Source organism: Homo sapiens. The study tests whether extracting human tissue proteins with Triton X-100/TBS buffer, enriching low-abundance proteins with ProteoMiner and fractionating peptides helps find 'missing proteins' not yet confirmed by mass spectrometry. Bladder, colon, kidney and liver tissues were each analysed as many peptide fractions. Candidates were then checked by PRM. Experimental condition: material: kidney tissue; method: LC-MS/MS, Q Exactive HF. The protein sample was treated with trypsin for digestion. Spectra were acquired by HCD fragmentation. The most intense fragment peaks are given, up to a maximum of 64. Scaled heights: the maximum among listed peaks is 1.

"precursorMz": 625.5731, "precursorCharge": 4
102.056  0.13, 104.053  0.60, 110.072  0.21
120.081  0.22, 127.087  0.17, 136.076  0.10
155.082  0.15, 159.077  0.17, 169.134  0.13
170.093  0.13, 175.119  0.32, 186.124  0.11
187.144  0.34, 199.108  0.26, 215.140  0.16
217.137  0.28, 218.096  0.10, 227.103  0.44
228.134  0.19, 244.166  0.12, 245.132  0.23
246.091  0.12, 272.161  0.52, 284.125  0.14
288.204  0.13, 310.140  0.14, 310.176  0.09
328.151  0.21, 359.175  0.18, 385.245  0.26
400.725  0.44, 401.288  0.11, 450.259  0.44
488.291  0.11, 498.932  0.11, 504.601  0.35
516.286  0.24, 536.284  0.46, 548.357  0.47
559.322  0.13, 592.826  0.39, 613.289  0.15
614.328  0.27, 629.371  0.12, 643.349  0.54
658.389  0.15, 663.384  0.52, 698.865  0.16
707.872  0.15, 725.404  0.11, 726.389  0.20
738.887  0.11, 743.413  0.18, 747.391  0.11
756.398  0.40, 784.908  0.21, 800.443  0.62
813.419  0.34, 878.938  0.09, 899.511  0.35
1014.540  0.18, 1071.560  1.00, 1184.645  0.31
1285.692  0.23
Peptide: TGILMLNMGGPETLGDVHDFLLR (99%)
Elemental formula: C110H179N29O33S2 | Calculated mass: 2498.2662 Da | Intensity explained: 91% | Bond coverage: 21 of 22 | Protein match: Ferrochelatase, mitochondrial (FECH, P22830) | Position in protein: 69-91 | Protein's organism: Homo sapiens | Observed mass: 2498.263 Da | Order not fixed by the main ion series: T1-G2
Matched peaks:
102.056  0.13 imm(E), 104.053  0.60 imm(M), 110.072  0.21 imm(H)
120.081  0.22 imm(F), 127.087  0.17 int(GP-CO), 136.076  0.10 unknown
155.082  0.15 int(GP), 159.077  0.17 b2+, 169.134  0.13 unknown
170.093  0.13 unknown, 175.119  0.32 y1+, 186.124  0.11 unknown
187.144  0.34 int(TL-CO), 199.108  0.26 int(PE-CO), 215.140  0.16 int(TL)
217.137  0.28 int(LM-CO), 218.096  0.10 int(NM-CO), 227.103  0.44 int(PE)
228.134  0.19 int(LN), 244.166  0.12 a3+, 245.132  0.23 int(LM)
246.091  0.12 int(NM), 272.161  0.52 b3+, 284.125  0.14 int(GPE)
288.204  0.13 y2+, 310.140  0.14 int(PET-H2O), 310.176  0.09 unknown
328.151  0.21 int(PET), 359.175  0.18 int(MLN), 385.245  0.26 b4+
400.725  0.44 y6++, 401.288  0.11 y3+, 450.259  0.44 y7++
488.291  0.11 a5+, 498.932  0.11 unknown, 504.601  0.35 y13+++
516.286  0.24 b5+, 536.284  0.46 y9++, 548.357  0.47 y4+
559.322  0.13 unknown, 592.826  0.39 y10++, 613.289  0.15 unknown
614.328  0.27 unknown, 629.371  0.12 b6+, 643.349  0.54 y11++
658.389  0.15 unknown, 663.384  0.52 y5+, 698.865  0.16 y12-H2O++
707.872  0.15 y12++, 725.404  0.11 b7-H2O+, 726.389  0.20 b7-NH3+
738.887  0.11 unknown, 743.413  0.18 b7+, 747.391  0.11 y13-H2O++
756.398  0.40 y13++, 784.908  0.21 y14++, 800.443  0.62 y6+
813.419  0.34 y15++, 878.938  0.09 y16++, 899.511  0.35 y7+
1014.540  0.18 y8+, 1071.560  1.00 y9+, 1184.645  0.31 y10+
1285.692  0.23 y11+